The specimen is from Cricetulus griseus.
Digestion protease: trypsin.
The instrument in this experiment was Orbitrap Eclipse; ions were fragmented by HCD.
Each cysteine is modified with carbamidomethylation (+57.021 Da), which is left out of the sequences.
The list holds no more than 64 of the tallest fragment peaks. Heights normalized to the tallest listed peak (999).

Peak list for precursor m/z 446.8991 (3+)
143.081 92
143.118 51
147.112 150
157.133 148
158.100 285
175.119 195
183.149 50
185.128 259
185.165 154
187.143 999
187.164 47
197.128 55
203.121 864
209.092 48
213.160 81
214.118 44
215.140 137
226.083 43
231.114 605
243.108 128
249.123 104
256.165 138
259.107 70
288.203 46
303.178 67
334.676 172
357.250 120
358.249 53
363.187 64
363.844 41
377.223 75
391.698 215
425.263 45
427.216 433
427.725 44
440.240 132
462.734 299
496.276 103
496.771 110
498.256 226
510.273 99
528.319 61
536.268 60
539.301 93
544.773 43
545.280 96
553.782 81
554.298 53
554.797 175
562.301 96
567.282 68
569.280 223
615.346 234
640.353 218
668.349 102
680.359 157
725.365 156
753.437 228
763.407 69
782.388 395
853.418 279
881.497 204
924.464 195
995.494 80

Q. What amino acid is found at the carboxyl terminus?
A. Arginine, R.

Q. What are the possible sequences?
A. MVLAAAGGVEHQR (confidence 99%)

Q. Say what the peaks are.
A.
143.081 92 AA internal
143.118 51 none
147.112 150 none
157.133 148 LA-CO internal
158.100 285 none
175.119 195 y1
183.149 50 none
185.128 259 LA internal
185.165 154 VL-CO internal
187.143 999 none
187.164 47 none
197.128 55 none
203.121 864 a2
209.092 48 none
213.160 81 VL internal
214.118 44 AAA internal
215.140 137 none
226.083 43 none
231.114 605 b2
243.108 128 none
249.123 104 none
256.165 138 LAA internal
259.107 70 none
288.203 46 none
303.178 67 y2
334.676 172 y5^2
357.250 120 none
358.249 53 none
363.187 64 y6^2
363.844 41 none
377.223 75 none
391.698 215 y7^2
425.263 45 none
427.216 433 y8^2
427.725 44 none
440.240 132 y3
462.734 299 y9^2
496.276 103 none
496.771 110 none
498.256 226 y10^2
510.273 99 none
528.319 61 none
536.268 60 none
539.301 93 b6-H2O
544.773 43 none
545.280 96 none
553.782 81 none
554.298 53 none
554.797 175 y11^2
562.301 96 none
567.282 68 none
569.280 223 y4
615.346 234 none
640.353 218 none
668.349 102 y5
680.359 157 none
725.365 156 y6
753.437 228 none
763.407 69 none
782.388 395 y7
853.418 279 y8
881.497 204 none
924.464 195 y9
995.494 80 y10
Probably mixed in: TLNQQLTNHIR [z=3] - 215.140 (b2); 288.203 (y2); 425.263 (y3); 640.353 (y5); 753.437 (y6); 881.497 (y7)